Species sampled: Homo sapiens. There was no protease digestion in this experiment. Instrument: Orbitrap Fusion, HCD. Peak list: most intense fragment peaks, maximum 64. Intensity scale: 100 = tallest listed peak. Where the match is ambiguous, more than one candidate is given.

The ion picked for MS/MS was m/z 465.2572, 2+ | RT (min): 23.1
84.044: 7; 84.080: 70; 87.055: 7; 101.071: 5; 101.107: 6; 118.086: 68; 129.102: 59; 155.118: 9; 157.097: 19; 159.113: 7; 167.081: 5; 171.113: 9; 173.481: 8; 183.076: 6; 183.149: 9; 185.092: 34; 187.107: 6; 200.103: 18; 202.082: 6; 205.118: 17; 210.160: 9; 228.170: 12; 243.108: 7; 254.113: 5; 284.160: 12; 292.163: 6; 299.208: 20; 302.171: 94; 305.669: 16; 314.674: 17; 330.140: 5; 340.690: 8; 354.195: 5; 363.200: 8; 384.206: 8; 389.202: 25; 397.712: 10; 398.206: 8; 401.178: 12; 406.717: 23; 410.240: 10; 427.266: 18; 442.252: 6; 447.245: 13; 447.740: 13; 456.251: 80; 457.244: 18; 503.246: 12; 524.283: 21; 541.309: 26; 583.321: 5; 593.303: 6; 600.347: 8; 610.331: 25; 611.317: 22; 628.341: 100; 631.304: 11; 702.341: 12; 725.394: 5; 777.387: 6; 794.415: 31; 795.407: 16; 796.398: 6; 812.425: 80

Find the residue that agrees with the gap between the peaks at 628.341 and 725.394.
It works out to 97.053, which fits proline (P) (residue mass 97.053).

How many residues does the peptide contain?
Residues: 9.

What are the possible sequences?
{"KVAQNSPSV": 0.99}

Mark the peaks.
y1	118.086
y2	205.118
y3	302.171
y4	389.202
y5	503.246
y6	631.304
y7	702.341
b2	228.170
b3	299.208
b4	427.266
b5	541.309
b6	628.341
b6++	314.674
b7	725.394
b7++	363.200
b8	812.425
b8++	406.717
y2-H2O	187.107
y3-H2O	284.160
b2-H2O	210.160
b4-NH3	410.240
b5-NH3	524.283
b6-H2O	610.331
b6-NH3	611.317
b6-H2O++	305.669
b7-H2O++	354.195
b8-H2O	794.415
b8-H2O++	397.712
b8-NH3++	398.206
a1	101.107
a6	600.347
precursor-H2O++	456.251
internal-SP-CO	157.097
internal-SP-H2O	167.081
internal-VA	171.113
internal-SP	185.092
internal-AQ	200.103
internal-NS	202.082
internal-QN	243.108
internal-QNS	330.140
internal-AQNS	401.178
imm(Q-NH3)	84.044
imm(K-NH3)	84.080
imm(N)	87.055
imm(Q)	101.071

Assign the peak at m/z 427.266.
For m/z 427.266, the assignment is b4: the first 4 residues (KVAQ), charge 1+.

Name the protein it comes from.
PHD finger protein 3 (PHF3, Q92576), residues 1717 to 1725.